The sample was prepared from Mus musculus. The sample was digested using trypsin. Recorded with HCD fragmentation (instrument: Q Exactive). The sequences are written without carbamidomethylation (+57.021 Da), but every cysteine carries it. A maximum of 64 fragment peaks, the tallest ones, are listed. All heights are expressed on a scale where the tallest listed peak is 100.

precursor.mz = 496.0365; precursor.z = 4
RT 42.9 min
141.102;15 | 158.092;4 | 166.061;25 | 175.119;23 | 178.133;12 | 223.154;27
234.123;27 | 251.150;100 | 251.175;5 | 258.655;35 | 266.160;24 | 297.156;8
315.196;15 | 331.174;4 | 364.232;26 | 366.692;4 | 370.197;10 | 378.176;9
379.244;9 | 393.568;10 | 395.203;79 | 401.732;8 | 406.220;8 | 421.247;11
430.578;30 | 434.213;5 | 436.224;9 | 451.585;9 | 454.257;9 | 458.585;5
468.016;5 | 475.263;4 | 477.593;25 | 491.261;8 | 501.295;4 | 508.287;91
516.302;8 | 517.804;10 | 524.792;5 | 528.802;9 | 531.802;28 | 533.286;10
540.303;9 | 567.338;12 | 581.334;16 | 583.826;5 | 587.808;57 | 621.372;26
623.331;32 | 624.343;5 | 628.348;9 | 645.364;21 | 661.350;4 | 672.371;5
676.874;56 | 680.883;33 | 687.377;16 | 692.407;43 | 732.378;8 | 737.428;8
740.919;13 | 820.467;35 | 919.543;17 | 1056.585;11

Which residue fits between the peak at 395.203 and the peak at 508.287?
The step is 113.084; leucine or isoleucine (L/I) has residue mass 113.084 and matches it.

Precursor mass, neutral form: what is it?
A neutral mass of 1980.117 Da follows from (m/z − 1.00728) × 4.

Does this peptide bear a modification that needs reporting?
No reportable modification.

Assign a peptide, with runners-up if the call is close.
LHIHKPAQHVQALLGYR
Posterior probability: 0.99

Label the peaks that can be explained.
158.092 [y1-17]; 175.119 [y1]; 223.154 [a2]; 251.150 [b2]; 266.160 [int(HK)]; 297.156 [int(PAQ)]; 315.196 [b5(2+)]; 364.232 [b3]; 378.176 [y3-17]; 379.244 [int(IHK)]; 395.203 [y3]; 430.578 [b11(3+)]; 434.213 [int(PAQH)]; 451.585 [y12(3+)]; 454.257 [b12(3+)]; 491.261 [y4-17]; 501.295 [b4]; 508.287 [y4]; 516.302 [int(HIHK)]; 528.802 [y9(2+)]; 531.802 [b9(2+)]; 533.286 [int(PAQHV)]; 581.334 [b10(2+)]; 621.372 [y5]; 628.348 [y11(2+)]; 645.364 [b11(2+)]; 672.371 [b12-17(2+)]; 676.874 [y12(2+)]; 680.883 [b12(2+)]; 692.407 [y6]; 737.428 [b13(2+)]; 740.919 [y13(2+)]; 820.467 [y7]; 919.543 [y8]; 1056.585 [y9]